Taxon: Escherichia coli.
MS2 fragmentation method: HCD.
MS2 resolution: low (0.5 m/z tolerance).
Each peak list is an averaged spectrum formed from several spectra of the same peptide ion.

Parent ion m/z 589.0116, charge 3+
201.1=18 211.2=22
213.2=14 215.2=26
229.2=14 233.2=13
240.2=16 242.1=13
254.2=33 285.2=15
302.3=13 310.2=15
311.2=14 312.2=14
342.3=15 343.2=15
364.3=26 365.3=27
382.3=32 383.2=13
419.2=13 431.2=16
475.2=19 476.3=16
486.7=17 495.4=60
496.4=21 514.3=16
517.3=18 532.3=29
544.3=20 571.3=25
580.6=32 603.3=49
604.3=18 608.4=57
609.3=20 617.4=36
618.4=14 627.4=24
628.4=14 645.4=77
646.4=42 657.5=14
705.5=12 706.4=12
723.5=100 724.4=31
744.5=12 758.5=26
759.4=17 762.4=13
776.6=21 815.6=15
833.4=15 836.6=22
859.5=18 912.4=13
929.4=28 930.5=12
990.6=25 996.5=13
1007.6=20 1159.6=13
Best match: TPLYGIIGNLDLL[Label:13C(6)]QTK - 0.99
Mods: a heavy SILAC label on L13
Calculated monoisotopic mass: 1764.0129 Da
Identified fragments: 475.2 [b4+], 495.4 [y4+], 496.4 [y4+ M+1], 514.3 [b5-H2O+], 532.3 [b5+], 608.4 [y5+], 609.3 [y5+ M+1], 617.4 [y11++], 645.4 [b6+], 646.4 [b6+ M+1], 705.5 [y6-H2O+], 723.5 [y6+], 724.4 [y6+ M+1], 758.5 [b7+], 815.6 [b8+], 836.6 [y7+], 990.6 [y9-NH3+], 1007.6 [y9+]